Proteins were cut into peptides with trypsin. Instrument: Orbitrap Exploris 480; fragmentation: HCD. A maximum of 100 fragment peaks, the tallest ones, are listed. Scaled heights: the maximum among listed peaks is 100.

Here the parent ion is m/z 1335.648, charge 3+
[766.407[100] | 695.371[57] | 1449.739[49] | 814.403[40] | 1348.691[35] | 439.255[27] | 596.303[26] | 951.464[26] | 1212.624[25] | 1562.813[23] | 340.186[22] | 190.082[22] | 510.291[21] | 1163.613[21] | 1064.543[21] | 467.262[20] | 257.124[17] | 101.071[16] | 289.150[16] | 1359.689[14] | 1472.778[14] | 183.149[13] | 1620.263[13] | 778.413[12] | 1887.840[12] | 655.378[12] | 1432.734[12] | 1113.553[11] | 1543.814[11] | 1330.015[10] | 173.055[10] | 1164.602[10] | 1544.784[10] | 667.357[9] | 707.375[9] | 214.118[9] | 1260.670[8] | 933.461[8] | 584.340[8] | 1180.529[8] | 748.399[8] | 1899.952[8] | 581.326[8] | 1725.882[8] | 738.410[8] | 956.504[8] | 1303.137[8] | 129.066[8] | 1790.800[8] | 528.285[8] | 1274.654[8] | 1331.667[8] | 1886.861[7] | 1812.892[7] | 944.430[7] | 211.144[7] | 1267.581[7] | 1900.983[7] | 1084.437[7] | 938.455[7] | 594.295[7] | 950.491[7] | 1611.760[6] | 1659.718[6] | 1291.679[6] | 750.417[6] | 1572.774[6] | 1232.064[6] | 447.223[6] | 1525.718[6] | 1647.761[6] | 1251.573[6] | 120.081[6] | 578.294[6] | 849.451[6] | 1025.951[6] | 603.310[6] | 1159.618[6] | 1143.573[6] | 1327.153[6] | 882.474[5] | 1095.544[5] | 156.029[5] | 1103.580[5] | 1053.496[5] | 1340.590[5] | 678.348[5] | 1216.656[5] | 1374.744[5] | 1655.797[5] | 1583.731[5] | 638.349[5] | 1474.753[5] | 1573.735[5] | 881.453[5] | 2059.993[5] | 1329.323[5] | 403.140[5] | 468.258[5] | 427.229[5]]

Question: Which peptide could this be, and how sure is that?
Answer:
#1 AGQPIEVAPSYVFLAC(cam)NQC(cam)SSYITGQVLHPNGGTVVNG [0.99]

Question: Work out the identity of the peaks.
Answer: 190.082 -> y2+ | 289.150 -> y3+ | 603.310 -> y7+ | 814.403 -> y9+ | 951.464 -> y10+ | 1064.543 -> y11+ | 1163.613 -> y12+ | 1291.679 -> y13+ | 1348.691 -> y14+ | 1449.739 -> y15+ | 1562.813 -> y16+ | 1725.882 -> y17+ | 1899.952 -> y19+ | 2059.993 -> y20+ | 1620.263 -> y30++ | 129.066 -> b2+ | 257.124 -> b3+ | 467.262 -> b5+ | 596.303 -> b6+ | 695.371 -> b7+ | 766.407 -> b8+ | 950.491 -> b10+ | 1113.553 -> b11+ | 1212.624 -> b12+ | 1359.689 -> b13+ | 1472.778 -> b14+ | 1543.814 -> b15+ | 173.055 -> y2-NH3+ | 1274.654 -> y13-NH3+ | 1331.667 -> y14-NH3+ | 1611.760 -> y30-NH3++ | 578.294 -> b6-H2O+ | 678.348 -> b7-NH3+ | 748.399 -> b8-H2O+ | 933.461 -> b10-NH3+ | 1095.544 -> b11-H2O+ | 101.071 -> a2+ | 738.410 -> a8+ | 183.149 -> internal-PI-CO | 211.144 -> internal-PI | 214.118 -> internal-VN | 340.186 -> internal-PIE | 403.140 -> internal-C(cam)NQ | 439.255 -> internal-PIEV | 447.223 -> internal-PSYV | 510.291 -> internal-PIEVA | 594.295 -> internal-PSYVF | 707.375 -> internal-PSYVFL | 120.081 -> F immonium

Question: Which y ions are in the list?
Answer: y2, y3, y7, y9, y10, y11, y12, y13, y14, y15, y16, y17, y19, y20 and y30.